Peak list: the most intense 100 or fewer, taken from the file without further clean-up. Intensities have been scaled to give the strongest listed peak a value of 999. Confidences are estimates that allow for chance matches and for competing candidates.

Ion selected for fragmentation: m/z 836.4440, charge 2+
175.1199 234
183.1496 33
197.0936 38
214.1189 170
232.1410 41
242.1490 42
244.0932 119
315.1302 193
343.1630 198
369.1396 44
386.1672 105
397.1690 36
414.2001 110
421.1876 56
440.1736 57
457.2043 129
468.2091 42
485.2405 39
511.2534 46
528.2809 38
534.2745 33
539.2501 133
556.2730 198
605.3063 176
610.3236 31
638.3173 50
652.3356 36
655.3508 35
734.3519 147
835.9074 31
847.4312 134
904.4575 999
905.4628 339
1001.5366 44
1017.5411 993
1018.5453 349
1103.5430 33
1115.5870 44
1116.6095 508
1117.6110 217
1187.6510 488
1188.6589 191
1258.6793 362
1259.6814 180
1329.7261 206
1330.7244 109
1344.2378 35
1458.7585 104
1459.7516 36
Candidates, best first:
1) VNEAAAVLGLEALMDR, 98%
Molecular formula: C71H122N20O24S | From protein: Sugar ABC transporter, ATP-binding protein (BruAb1_0233, Q57FE4) | Protein positions: 114-129 | Order not shown by the fragments: V1-N2, M14-D15
Annotated peaks: 175.12 is y1 | 197.09 is b2-NH3 | 214.12 is b2 | 242.15 is int AAV | 244.09 is int NE | 315.13 is int NEA | 343.16 is b3 | 386.17 is int NEAA | 397.17 is b4-NH3 | 414.20 is b4 | 421.19 is y3 | 468.21 is b5-NH3 | 485.24 is b5 | 528.28 is a6 | 534.27 is y4 | 539.25 is b6-NH3 | 556.27 is b6 | 605.31 is y5 | 638.32 is b7-NH3 | 655.35 is b7 | 734.35 is y6 | 847.43 is y7 | 904.46 is y8 | 905.46 is y8 M+1 | 1017.54 is y9 | 1018.55 is y9 M+1 | 1116.61 is y10 | 1117.61 is y10 M+1 | 1187.65 is y11 | 1188.66 is y11 M+1 | 1258.68 is y12 | 1259.68 is y12 M+1 | 1329.73 is y13 | 1330.72 is y13 M+1 | 1458.76 is y14 | 1459.75 is y14 M+1

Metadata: Material from Brucella abortus was analysed. Sample details: strain: 104-M; material: cells. Digestion of the proteins employed trypsin. The mass spectrometer was Q Exactive.